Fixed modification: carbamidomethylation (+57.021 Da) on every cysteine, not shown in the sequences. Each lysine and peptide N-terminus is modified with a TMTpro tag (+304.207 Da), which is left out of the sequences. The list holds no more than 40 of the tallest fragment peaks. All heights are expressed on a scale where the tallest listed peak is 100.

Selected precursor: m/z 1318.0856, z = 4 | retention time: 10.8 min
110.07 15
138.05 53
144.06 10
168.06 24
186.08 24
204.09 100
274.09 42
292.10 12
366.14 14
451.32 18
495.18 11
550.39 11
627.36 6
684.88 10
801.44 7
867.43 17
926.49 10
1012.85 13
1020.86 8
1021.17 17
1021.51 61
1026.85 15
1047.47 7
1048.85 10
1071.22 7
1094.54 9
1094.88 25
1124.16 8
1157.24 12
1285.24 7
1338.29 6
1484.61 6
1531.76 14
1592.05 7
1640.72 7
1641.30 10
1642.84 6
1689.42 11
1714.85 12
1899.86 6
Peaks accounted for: 451.32 is y_1, 550.39 is y_2, 926.49 is y_5, 627.36 is b_9++, 684.88 is b_10++, 867.43 is b_13++, 138.05 is oxonium HexNAc fragment, 144.06 is oxonium HexNAc fragment, 168.06 is oxonium HexNAc-2H2O, 186.08 is oxonium HexNAc-H2O, 204.09 is oxonium HexNAc, 366.14 is oxonium HexHexNAc, 1026.85 is Y0+++, 1094.54 is Y1+++, 1641.30 is Y1++, 110.07 is imm(H), 1094.88 is Y1+++ iso1
Top candidate: DGSIVIHNLDYSDNGTFTCDVK, glycosylated (about 2191 Da of glycan, composition uncertain)
Assignment confidence: probable
Also possible: none found

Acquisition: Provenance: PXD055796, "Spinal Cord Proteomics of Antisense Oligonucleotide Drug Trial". Sampled organism(s): Homo sapiens. Sample details: run type: fraction series; material: spinal cord tissue; extract: high-pH reversed-phase peptide fraction; fraction: 57. The proteins had been digested by trypsin. Mass spectrometer Orbitrap Astral, fragmentation HCD.